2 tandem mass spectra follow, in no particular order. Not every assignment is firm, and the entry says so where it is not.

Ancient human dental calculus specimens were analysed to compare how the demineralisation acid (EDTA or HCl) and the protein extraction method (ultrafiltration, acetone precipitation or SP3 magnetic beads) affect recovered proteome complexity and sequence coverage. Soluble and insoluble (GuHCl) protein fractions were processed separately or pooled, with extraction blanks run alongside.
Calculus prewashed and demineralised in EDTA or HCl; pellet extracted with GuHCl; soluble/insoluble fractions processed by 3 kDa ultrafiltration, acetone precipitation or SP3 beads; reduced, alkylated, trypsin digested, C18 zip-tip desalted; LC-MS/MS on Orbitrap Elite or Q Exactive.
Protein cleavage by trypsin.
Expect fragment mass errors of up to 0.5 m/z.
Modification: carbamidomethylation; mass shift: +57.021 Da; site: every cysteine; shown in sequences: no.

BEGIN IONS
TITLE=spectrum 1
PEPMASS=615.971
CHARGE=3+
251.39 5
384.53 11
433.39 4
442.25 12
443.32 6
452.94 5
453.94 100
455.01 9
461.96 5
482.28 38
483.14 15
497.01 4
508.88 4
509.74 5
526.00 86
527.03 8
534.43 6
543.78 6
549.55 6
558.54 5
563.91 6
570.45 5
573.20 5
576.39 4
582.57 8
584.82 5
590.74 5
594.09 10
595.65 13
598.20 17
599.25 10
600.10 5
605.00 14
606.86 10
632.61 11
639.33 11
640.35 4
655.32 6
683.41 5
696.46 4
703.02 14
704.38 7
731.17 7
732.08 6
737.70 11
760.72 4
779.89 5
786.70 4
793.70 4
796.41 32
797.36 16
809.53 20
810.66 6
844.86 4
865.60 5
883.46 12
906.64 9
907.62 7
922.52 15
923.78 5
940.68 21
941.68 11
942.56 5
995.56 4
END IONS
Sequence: TGP[Oxidation]P[Oxidation]GPSGISGPP[Oxidation]GPP[Oxidation]GPAGK
Probability correct: 0.55
Also possible: TGP[Oxidation]P[Oxidation]GPSGISGPP[Oxidation]GP[Oxidation]PGPAGK, 0.10; other, 0.35
Ion assignments (best match): {"y10++": 453.94, "y12++": 526.00, "y11++": 482.28, "b9+": 796.41, "b11+": 940.68, "y9+": 809.53, "b9+ M+1": 797.36, "b11-H2O+": 922.52, "y16++": 703.02, "b10+": 883.46, "b5+ or b10++": 442.25, "y7+": 639.33, "b11+ M+1": 941.68, "b17++": 737.70, "y10+": 906.64, "y13++": 582.57, "y9+ M+1": 810.66, "b8+": 683.41, "y8+": 696.46, "y7+ M+1": 640.35}

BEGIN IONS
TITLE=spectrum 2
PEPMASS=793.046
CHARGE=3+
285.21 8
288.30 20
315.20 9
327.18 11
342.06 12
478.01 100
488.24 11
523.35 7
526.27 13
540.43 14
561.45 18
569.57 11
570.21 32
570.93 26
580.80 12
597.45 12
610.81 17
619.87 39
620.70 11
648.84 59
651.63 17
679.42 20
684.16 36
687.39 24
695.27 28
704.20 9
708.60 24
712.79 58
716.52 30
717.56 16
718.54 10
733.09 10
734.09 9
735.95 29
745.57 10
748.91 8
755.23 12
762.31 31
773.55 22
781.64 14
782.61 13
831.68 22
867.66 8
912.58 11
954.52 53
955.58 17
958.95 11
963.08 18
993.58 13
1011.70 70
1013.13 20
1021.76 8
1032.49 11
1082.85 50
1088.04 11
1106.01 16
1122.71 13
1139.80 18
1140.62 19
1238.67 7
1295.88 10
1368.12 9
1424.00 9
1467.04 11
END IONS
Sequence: GDTGAKGEP[Oxidation]GPVGVQGPP[Oxidation]GPAGEEGK
Probability correct: 0.35
Also possible: other, 0.65
Ion assignments: {"y10++": 478.01, "y11+": 1011.70, "b16++": 712.79, "y10+": 954.52, "b12+": 1082.85, "y13++ or b14++": 619.87, "b15++": 684.16, "b8+": 716.52, "y7+": 687.39, "y18++": 831.68, "y12+ or b13+": 1139.80, "y10+ M+1": 955.58, "b8+ M+1": 717.56, "y12-NH3+ or b13-NH3+": 1122.71, "y11-H2O+": 993.58, "b22++": 958.95, "y14+": 1295.88, "b16+": 1424.00, "b7-H2O++": 285.21}